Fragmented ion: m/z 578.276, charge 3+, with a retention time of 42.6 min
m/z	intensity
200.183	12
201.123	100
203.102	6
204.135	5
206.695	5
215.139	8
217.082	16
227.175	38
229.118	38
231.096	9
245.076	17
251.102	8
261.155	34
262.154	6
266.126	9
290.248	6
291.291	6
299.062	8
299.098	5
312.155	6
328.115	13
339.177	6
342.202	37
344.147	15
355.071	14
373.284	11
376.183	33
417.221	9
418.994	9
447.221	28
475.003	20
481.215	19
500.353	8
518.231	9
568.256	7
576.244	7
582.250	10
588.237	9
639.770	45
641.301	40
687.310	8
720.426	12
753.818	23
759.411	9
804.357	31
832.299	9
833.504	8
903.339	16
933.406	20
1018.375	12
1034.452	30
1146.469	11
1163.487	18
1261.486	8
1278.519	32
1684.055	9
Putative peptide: LLDIDETEYH[Carbamidomethyl]ADGGK
Match probability: 90%
Modified residues: carbamidomethylation on H10 | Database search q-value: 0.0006 | Taxon: Homo sapiens | Order not fixed by the main ion series: G14-K15
Assignments: int LD-28 201.123; int ET-28 203.102; y2 204.135; int DE-28 217.082; b2 227.175; int LD 229.118; int ET 231.096; int DE 245.076; y3 261.155; int H[Carbamidomethyl]A 266.126; b3 342.202; int DID 344.147; y4 376.183; y5 447.221; y10^2 582.250; int TEYH[Carbamidomethyl] 588.237; y11^2 639.770; y6 641.301; y12-18^2 687.310; y13^2 753.818; y7 804.357; y8 933.406; y9 1034.452; y10-17 1146.469; y10 1163.487; y11-17 1261.486; y11 1278.519

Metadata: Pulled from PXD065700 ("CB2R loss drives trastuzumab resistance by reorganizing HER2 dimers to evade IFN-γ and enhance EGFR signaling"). Sample from Homo sapiens. The sample: strain: HEK293T; material: cells; genotype: HER2 overexpression. Protein cleavage by trypsin. MS/MS on Q Exactive, fragmentation by HCD.